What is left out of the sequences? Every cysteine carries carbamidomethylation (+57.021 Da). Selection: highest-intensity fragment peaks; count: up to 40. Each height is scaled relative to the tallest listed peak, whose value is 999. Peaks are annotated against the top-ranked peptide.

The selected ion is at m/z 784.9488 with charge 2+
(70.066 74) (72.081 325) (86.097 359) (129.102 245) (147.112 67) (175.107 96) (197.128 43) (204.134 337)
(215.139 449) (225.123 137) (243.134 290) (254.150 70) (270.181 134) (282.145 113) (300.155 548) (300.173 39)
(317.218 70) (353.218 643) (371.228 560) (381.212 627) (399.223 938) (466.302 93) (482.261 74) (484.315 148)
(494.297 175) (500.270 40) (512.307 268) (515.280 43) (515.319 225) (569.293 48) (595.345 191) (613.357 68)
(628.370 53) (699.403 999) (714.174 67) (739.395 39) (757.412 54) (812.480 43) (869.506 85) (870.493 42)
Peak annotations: y1+ at 147.112, y2+ at 204.134, y3+ at 317.218, y5+ at 515.319, y7+ at 699.403, y8+ at 812.480, y9+ at 869.506, b2+ at 243.134, b3+ at 300.155, b4+ at 399.223, b5+ at 512.307, b6+ at 613.357, b8+ at 757.412, b9+ at 870.493, y1-H2O+ at 129.102, b2-H2O+ at 225.123, b3-H2O+ at 282.145, b4-H2O+ at 381.212, b5-H2O+ at 494.297, b6-H2O+ at 595.345, b8-H2O+ at 739.395, a2+ at 215.139, a4+ at 371.228, a5+ at 484.315, int(IGV) at 270.181, immonium P at 70.066, immonium V at 72.081, immonium L/I at 86.097
Peptide candidates: {"EIGVITSGIPSPTLGK": 0.99}
Modified residues: none
Formula: C70H121N17O23
Monoisotopic mass: 1567.8821 Da
Intensity explained: 85%
Protein's organism: Cryptococcus neoformans
Neutral mass: 1567.883 Da
Order taken from the database: E1-I2, P10-S11, P12-T13

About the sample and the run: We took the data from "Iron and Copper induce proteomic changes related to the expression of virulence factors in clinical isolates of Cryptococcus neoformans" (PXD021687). Species sampled: Cryptococcus neoformans VNI. The study asks how combined iron and copper exposure changes the cytoplasmic proteome of two clinical isolates of Cryptococcus neoformans var. grubii VNI with high and low pathogenicity. Each isolate was grown in minimal medium with or without 50 µM iron plus 500 µM copper, in four biological replicates, and the conditions were compared by label-free quantitative proteomics. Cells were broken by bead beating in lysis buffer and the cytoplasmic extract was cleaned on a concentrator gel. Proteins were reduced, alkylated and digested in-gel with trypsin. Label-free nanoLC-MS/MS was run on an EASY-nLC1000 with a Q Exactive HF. Enzyme: trypsin. Mass spectrometer: Q Exactive HF.